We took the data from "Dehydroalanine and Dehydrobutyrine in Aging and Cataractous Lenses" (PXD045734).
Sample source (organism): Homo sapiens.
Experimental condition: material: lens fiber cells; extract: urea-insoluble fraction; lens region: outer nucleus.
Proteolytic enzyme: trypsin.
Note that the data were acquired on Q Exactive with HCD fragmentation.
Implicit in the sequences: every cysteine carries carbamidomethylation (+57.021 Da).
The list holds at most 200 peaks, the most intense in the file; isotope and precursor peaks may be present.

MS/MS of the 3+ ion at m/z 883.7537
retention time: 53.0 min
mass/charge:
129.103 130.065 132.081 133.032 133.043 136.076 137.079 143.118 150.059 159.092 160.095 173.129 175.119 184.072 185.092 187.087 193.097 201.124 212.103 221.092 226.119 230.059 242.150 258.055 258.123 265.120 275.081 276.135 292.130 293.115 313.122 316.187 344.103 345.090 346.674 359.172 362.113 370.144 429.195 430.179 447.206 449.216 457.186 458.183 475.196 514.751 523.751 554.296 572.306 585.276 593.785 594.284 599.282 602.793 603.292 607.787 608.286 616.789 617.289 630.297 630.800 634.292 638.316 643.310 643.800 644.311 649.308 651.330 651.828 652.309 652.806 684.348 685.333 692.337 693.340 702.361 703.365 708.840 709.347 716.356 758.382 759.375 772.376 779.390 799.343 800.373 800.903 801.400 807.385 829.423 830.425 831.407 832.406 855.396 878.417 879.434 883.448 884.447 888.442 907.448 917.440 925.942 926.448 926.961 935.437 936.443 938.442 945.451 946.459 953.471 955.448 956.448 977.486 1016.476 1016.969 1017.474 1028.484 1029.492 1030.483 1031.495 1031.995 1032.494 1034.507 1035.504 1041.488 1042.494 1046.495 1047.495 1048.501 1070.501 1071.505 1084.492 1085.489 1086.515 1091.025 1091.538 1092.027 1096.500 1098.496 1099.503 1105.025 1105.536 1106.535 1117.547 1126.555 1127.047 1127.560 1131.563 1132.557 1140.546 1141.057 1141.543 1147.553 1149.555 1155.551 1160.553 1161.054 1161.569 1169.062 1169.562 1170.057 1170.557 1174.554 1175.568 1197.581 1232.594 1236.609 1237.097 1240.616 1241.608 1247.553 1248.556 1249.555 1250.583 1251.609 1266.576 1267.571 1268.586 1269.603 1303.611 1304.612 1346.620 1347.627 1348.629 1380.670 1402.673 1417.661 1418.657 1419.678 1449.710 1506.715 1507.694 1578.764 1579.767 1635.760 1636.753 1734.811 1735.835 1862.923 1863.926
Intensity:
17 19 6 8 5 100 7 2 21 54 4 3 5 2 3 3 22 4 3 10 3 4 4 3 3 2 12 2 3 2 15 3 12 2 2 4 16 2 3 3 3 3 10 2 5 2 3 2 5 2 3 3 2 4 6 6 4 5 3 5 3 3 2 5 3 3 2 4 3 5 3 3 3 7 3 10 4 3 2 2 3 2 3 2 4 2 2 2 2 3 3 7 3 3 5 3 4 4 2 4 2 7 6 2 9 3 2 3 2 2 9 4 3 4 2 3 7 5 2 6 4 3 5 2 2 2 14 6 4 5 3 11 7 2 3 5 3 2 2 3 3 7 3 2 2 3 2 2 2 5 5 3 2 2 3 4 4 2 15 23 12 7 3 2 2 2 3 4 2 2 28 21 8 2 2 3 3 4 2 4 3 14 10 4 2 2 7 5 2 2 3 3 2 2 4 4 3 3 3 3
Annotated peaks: [(150.06, "y1 +M"), (313.12, "y2 +Y"), (370.14, "y3 +G"), (799.34, "y7"), (955.45, "y8 +R"), (1084.49, "y9 +E"), (1247.55, "y10 +Y"), (1346.62, "y11 +V"), (1417.66, "y12 +A"), (275.08, "b2 +CN"), (362.11, "b3 +S"), (475.20, "b4 +I"), (603.29, "b5 +K"), (702.36, "b6 +V"), (831.41, "b7 +E"), (945.45, "b9 +GG"), (1046.50, "b10 +T"), (523.75, "b10(2+)"), (616.79, "b11(2+) +W"), (1303.61, "b12 +A"), (652.31, "b12(2+)"), (1402.67, "b13 +V"), (925.94, "b16(2+) +YER"), (1031.50, "b18(2+) +PN"), (1105.03, "b19(2+) +F"), (1140.55, "b20(2+) +A"), (1169.06, "b21(2+) +G"), (1250.58, "b22(2+) +Y"), (258.06, "b2-17"), (344.10, "b3-18"), (345.09, "b3-17"), (457.19, "b4-18"), (585.28, "b5-18"), (684.35, "b6-18"), (685.33, "b6-17"), (1028.48, "b10-18"), (514.75, "b10-18(2+)"), (607.79, "b11-18(2+)"), (643.31, "b12-18(2+)"), (643.80, "b12-17(2+)"), (917.44, "b16-17(2+)"), (1160.55, "b21-17(2+)"), (133.04, "a1"), (173.13, "internal-SI-28"), (193.10, "internal-GY-28"), (201.12, "internal-SI"), (212.10, "internal-PN"), (221.09, "internal-GY"), (258.12, "internal-WA"), (265.12, "internal-YE-28"), (276.14, "internal-FAG"), (292.13, "internal-AGY"), (293.12, "internal-YE"), (359.17, "internal-TWA"), (449.22, "internal-YER"), (136.08, "immonium Y"), (159.09, "immonium W"), (137.08, "immonium Y M+1"), (160.10, "immonium W M+1"), (608.29, "b11-18(2+) M+1"), (617.29, "b11(2+) M+1"), (652.81, "b12(2+) M+1"), (703.37, "b6 M+1"), (832.41, "b7 M+1"), (926.45, "b16(2+) M+1"), (946.46, "b9 M+1"), (956.45, "y8 M+1"), (1029.49, "b10-18 M+1"), (1032.00, "b18(2+) M+1"), (1032.49, "b18(2+) M+2"), (1047.50, "b10 M+1"), (1048.50, "b10 M+2"), (1085.49, "y9 M+1"), (1105.54, "b19(2+) M+1"), (1141.06, "b20(2+) M+1"), (1161.05, "b21-17(2+) M+1"), (1169.56, "b21(2+) M+1"), (1170.06, "b21(2+) M+2"), (1170.56, "b21(2+) M+3"), (1248.56, "y10 M+1"), (1249.56, "y10 M+2"), (1304.61, "b12 M+1"), (1347.63, "y11 M+1"), (1348.63, "y11 M+2"), (1418.66, "y12 M+1")]
Proposed sequence: CNSIKVEGGTWAVYERPNFAGYM
Chance of being right: 0.99
Monoisotopic mass: 2648.2152 Da
Precursor error: +9.1 ppm
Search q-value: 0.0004
From protein: Gamma-crystallin S (CRYGS, P22914)
Location: 37-59
Species: Homo sapiens
Precursor neutral mass: 2648.239 Da
Specificity: one end was not made by the enzyme